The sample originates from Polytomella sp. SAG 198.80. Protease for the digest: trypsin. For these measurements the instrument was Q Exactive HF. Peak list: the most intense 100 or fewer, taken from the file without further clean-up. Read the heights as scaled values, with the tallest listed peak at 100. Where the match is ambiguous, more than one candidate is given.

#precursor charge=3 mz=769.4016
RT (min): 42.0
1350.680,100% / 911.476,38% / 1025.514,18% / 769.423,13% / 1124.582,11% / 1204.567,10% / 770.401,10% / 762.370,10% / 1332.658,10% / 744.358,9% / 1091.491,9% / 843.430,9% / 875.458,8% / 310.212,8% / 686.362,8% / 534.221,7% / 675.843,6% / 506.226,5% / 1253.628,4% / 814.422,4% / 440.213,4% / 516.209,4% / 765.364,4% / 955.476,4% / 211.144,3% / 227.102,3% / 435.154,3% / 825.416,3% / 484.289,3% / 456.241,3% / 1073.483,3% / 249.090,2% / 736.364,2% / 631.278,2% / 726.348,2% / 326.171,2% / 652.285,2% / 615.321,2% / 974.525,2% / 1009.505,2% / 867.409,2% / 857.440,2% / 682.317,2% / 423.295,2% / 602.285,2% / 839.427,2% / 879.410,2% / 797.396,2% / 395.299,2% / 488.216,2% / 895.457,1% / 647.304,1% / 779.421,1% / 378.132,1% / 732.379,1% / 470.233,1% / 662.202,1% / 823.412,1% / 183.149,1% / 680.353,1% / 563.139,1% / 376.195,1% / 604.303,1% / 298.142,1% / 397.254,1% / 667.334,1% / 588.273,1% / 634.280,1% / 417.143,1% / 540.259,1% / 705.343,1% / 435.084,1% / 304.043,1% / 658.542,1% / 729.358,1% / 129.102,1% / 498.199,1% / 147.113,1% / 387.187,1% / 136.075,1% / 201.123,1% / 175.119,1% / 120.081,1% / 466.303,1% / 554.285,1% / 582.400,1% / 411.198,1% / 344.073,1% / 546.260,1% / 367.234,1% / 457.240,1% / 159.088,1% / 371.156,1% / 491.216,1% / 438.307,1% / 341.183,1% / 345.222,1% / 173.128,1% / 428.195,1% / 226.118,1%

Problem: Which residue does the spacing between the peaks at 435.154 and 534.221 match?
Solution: The gap equals 99.067 and corresponds to valine (V), which has a residue mass of 99.068.

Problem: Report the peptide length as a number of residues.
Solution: It contains 21 residues.

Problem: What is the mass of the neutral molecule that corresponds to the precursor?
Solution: Evaluating 3 × (m/z − 1.00728) gives 2305.183 Da.

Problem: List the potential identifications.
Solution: M(ox)TEGVPLVIPEVNPQAMSHIK, 0.99

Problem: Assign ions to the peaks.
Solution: {"129.102": "y_1-H2O", "147.113": "y_1", "183.149": "internal-PL-CO", "211.144": "internal-PL", "226.118": "internal-PQ", "227.102": "internal-PE", "249.090": "b_2", "310.212": "internal-VPL", "326.171": "internal-PEV", "367.234": "internal-GVPL", "371.156": "b_4-CH4SO", "378.132": "b_3", "387.187": "internal-TEGV", "397.254": "y_3", "411.198": "internal-NPQA", "417.143": "b_4-H2O", "423.295": "internal-PLVI", "428.195": "internal-PQAM", "435.154": "b_4", "440.213": "internal-PEVN", "456.241": "y_8^2+", "484.289": "y_4", "506.226": "a_5", "516.209": "b_5-H2O", "534.221": "b_5", "554.285": "y_10-NH3^2+", "615.321": "y_5", "631.278": "b_6", "652.285": "internal-PQAMSH", "667.334": "y_12-NH3^2+", "675.843": "y_12^2+", "686.362": "y_6", "726.348": "b_7-H2O", "732.379": "y_13^2+", "744.358": "b_7", "797.396": "y_7-NH3", "814.422": "y_7", "825.416": "b_8-H2O", "843.430": "b_8", "911.476": "y_8", "1025.514": "y_9", "1124.582": "y_10", "1253.628": "y_11", "1332.658": "y_12-H2O", "1350.680": "y_12"}

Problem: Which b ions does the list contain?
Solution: b2, b3, b4, b5, b6, b7 and b8.

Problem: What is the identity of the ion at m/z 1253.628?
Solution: The peak at m/z 1253.628 is assigned to y_11, which represents the last 11 residues (EVNPQAMSHIK), charge 1+.

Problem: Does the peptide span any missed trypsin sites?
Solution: The peptide contains none.